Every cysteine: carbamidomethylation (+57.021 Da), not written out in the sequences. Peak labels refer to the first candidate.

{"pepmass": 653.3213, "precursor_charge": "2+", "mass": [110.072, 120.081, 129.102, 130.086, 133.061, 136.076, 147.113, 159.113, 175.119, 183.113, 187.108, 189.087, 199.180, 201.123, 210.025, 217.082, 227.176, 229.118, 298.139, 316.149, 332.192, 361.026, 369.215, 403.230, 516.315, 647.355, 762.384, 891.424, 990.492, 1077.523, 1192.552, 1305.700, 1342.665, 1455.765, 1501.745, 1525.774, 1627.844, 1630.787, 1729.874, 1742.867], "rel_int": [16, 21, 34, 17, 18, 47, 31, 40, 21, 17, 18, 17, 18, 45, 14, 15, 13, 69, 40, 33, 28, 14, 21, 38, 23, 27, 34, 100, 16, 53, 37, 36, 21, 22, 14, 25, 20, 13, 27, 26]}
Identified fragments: y_1 +K at 147.113; y_3 +NA at 332.192; y_4 +A at 403.230; y_5 +L at 516.315; y_6 +M at 647.355; y_7 +D at 762.384; y_8 +E at 891.424; y_9 +V at 990.492; y_10 +S at 1077.523; y_11 +D at 1192.552; b_2 +ID at 229.118; b_3 +S at 316.149; y_1-H2O at 129.102; y_1-NH3 at 130.086; b_3-H2O at 298.139; a_2 at 201.123; int(SV-CO) at 159.113; int(SV) at 187.108
Likeliest peptide: IDSVEDMLANAK
Confidence: 99%
Other possibilities: none
Modifications: none | Formula: C54H92N14O21S | Error: -0.1 ppm | Matched intensity: 60% | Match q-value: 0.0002 | Precursor neutral mass: 1304.628 Da

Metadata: The proteins underwent trypsin digestion. The peak lists were processed by MaxQuant, which moves fragments of known charge to their 1+ m/z.